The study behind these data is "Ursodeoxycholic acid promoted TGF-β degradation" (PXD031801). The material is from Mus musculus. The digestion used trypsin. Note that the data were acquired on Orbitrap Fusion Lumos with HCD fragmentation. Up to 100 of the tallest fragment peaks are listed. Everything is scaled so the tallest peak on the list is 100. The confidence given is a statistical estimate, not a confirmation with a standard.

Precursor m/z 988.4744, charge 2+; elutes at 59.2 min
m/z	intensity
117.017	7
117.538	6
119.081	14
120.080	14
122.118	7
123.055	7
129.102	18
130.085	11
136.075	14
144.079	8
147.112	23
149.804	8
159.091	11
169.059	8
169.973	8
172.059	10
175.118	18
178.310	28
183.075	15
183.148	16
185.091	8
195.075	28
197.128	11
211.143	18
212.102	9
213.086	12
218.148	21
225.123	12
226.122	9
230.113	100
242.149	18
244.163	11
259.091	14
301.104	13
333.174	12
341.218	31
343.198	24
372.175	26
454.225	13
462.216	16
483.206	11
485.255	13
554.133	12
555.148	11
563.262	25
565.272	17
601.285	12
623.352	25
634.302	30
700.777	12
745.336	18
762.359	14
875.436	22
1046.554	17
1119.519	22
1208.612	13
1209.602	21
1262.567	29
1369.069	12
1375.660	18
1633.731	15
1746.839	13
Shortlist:
* TQLEELE[Methyl]DELQATEDAK, probability 80%
* another sequence or form, probability 20%
Fragment matches:
mz,ion
129.102,y1-H2O
130.085,y1-NH3
147.112,y1
212.102,b2-H2O
213.086,b2-NH3
218.148,y2
230.113,b2
242.149,internal-QL
259.091,internal-EE
333.174,y3
343.198,b3
372.175,internal-LEE
454.225,b4-H2O
462.216,y4
485.255,internal-LEEL
563.262,y5
601.285,b5
634.302,y6
745.336,y7-NH3
762.359,y7
875.436,y8
1119.519,y10
1262.567,y11
1375.660,y12
1633.731,y14
1746.839,y15